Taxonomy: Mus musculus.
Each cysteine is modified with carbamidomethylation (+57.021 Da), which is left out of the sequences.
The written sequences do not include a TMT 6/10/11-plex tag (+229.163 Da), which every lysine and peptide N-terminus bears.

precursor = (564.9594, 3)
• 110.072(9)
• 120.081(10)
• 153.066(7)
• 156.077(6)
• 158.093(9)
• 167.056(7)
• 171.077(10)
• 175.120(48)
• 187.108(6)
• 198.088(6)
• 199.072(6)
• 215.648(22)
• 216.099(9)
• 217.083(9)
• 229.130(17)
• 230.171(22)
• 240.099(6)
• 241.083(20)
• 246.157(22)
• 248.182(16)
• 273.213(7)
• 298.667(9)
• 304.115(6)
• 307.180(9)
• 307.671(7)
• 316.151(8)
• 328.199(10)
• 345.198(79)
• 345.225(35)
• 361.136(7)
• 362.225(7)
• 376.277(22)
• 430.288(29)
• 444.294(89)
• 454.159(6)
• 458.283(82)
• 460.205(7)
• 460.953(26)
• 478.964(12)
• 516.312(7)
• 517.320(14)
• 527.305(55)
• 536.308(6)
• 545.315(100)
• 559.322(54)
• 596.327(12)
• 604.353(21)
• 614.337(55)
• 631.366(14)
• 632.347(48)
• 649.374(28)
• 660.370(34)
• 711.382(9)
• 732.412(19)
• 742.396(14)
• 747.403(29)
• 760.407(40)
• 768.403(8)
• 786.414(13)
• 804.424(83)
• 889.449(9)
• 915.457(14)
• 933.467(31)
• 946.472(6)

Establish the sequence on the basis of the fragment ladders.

A neutral mass of 1691.856 Da follows from the precursor at m/z 564.9594 with charge 3+.

y series, reading in from the C-terminus, initial value water plus a proton (19.018):
y1 175.120: +156.102 = R
y2 246.157: +71.037 = A
y3 345.225: +99.068 = V
y4 444.294: +99.069 = V
y5 559.322: +115.028 = D
y6 660.370: +101.048 = T
y7 747.403: +87.033 = S
y8 804.424: +57.021 = G
y9 933.467: +129.043 = E
Step from the final y ion to the whole peptide (MH+): 759.40 = a stretch of undetermined residues

b series, N-terminal end first, starting from the mass of a proton (1.007):
b1 345.198: +344.191 = possibly D, after taking off the terminal +229.16
b2 458.283: +113.085 = L/I
b3 545.315: +87.032 = S
b4 632.347: +87.032 = S
b5 760.407: +128.060 = Q
b6 889.449: +129.042 = E
b7 946.472: +57.023 = G

What the steps support is [gap 344.191]LSSQEGSTDVVAR; they leave the rest open. Each L may be isoleucine.

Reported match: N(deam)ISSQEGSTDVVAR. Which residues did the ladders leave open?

344.191 = (tmt)-N(deam) (calculated 344.190)
Calculated mass 1691.853 Da; observed 1691.856 Da.

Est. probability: 0.99
Fragment annotation:
| m/z | ion |
|---|---|
| 158.093 | y_1-NH3 |
| 175.120 | y_1 |
| 198.088 | internal SQ-H2O |
| 199.072 | internal TD-H2O |
| 216.099 | internal SQ |
| 217.083 | internal TD |
| 229.130 | y_2-NH3 |
| 230.171 | intact tag |
| 246.157 | y_2 |
| 304.115 | internal STD |
| 316.151 | internal TDV |
| 328.199 | y_3-NH3 |
| 345.198 | b_1 |
| 345.225 | y_3 |
| 361.136 | internal GSTD |
| 430.288 | a_2 |
| 444.294 | y_4 |
| 458.283 | b_2 |
| 517.320 | a_3 |
| 527.305 | b_3-H2O |
| 545.315 | b_3 |
| 559.322 | y_5 |
| 604.353 | a_4 |
| 614.337 | b_4-H2O |
| 632.347 | b_4 |
| 660.370 | y_6 |
| 732.412 | a_5 |
| 742.396 | b_5-H2O |
| 747.403 | y_7 |
| 760.407 | b_5 |
| 786.414 | y_8-H2O |
| 804.424 | y_8 |
| 889.449 | b_6 |
| 915.457 | y_9-H2O |
| 933.467 | y_9 |
| 946.472 | b_7 |